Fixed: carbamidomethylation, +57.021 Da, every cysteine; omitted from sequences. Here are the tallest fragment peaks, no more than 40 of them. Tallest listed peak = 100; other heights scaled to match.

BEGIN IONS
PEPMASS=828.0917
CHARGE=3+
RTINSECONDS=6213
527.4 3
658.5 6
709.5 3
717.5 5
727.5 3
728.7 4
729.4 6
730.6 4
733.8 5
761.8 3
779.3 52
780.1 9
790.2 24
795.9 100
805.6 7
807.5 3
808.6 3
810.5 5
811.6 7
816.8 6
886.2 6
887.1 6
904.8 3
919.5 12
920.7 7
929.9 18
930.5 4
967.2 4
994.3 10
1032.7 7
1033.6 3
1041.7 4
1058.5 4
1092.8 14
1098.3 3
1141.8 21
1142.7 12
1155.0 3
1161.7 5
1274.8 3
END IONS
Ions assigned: 527.4 -> b5-H3PO4+, 658.5 -> y5+, 727.5 -> b7-H3PO4+, 779.3 -> y13++, 795.9 -> precursor-H3PO4+++, 805.6 -> y6+, 807.5 -> b7-H2O+, 886.2 -> y15++, 919.5 -> y7+, 920.7 -> y7+ 13C, 929.9 -> y16++, 994.3 -> y17++, 1032.7 -> y8+, 1033.6 -> y8+ 13C, 1041.7 -> b18++, 1092.8 -> y19-H3PO4++, 1098.3 -> b19++, 1141.8 -> y19++, 1161.7 -> y9+, 1274.8 -> y10+
Proposed peptide: TVS(+79.97)QESLTPGKLEINFEQLLR (moderate); or TVSQES(+79.97)LTPGKLEINFEQLLR (very low)
Protein: Nexilin (Nexn, Q7TPW1)
Residues: 294-314

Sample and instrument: Source species: Mus musculus. The study asks how aging changes the heart proteome and phosphoproteome in mice, and whether the mitochondria-targeted peptide elamipretide (SS-31) reverses these changes. Hearts from young mice, old mice, and old mice treated with elamipretide for 8 weeks were analysed by label-free shotgun proteomics. The sample: material: heart; extract: phosphopeptide enrichment (Fe-IMAC); method: LTQ Orbitrap Velos, CID ion trap MS/MS. Digestion was done with trypsin. The technique used to fragment the peptides was CID. Expect fragment mass errors of up to 0.5 m/z.